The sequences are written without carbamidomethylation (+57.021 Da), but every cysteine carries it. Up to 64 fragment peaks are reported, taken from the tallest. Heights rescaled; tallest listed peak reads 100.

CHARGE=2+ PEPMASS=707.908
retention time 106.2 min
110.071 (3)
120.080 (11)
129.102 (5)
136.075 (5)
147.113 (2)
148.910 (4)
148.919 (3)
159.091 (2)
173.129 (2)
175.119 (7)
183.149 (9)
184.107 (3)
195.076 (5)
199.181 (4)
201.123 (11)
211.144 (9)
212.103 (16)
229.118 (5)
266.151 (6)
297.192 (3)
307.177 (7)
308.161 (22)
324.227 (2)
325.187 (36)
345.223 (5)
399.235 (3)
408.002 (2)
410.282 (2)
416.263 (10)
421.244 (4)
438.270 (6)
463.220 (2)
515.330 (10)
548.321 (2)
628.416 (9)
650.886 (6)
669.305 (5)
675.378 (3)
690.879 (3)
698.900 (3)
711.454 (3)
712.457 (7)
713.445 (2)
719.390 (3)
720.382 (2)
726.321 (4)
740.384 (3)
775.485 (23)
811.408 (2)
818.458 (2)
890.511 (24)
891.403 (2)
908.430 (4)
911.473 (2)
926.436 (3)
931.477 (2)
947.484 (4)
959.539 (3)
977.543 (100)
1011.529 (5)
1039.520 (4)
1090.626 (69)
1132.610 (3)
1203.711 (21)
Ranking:
- NPLLSDFLVAGLR, high
Calculated mass: 1413.7980 Da | Bond coverage: 11 of 12 | Organism: Toxoplasma gondii | Order taken from the database: G11-L12
Annotated peaks: 120.080 is imm(F), 173.129 is int. LS-CO, 175.119 is y1, 183.149 is int. PL-CO, 184.107 is a2, 195.076 is b2-NH3, 201.123 is int. LS, 211.144 is int. PL, 212.103 is b2, 297.192 is a3, 307.177 is b3-H2O, 308.161 is b3-NH3, 324.227 is int. PLL, 325.187 is b3, 345.223 is y3, 399.235 is y4-NH3, 416.263 is y4, 421.244 is b4-NH3, 438.270 is b4, 463.220 is int. LSDF, 515.330 is y5, 628.416 is y6, 650.886 is y12^2, 698.900 is precursor-H2O^2, 775.485 is y7, 890.511 is y8, 959.539 is y9-H2O, 977.543 is y9, 1090.626 is y10, 1203.711 is y11

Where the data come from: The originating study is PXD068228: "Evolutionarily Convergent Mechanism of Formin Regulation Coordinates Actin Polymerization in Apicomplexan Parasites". Derived from Toxoplasma gondii ME49. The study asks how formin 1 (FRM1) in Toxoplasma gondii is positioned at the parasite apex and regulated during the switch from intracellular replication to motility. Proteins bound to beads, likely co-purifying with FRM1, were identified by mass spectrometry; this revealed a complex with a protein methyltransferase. The sample: strain: ME49; extract: in-gel tryptic digest. Digestion: trypsin. These spectra were measured on Orbitrap Eclipse.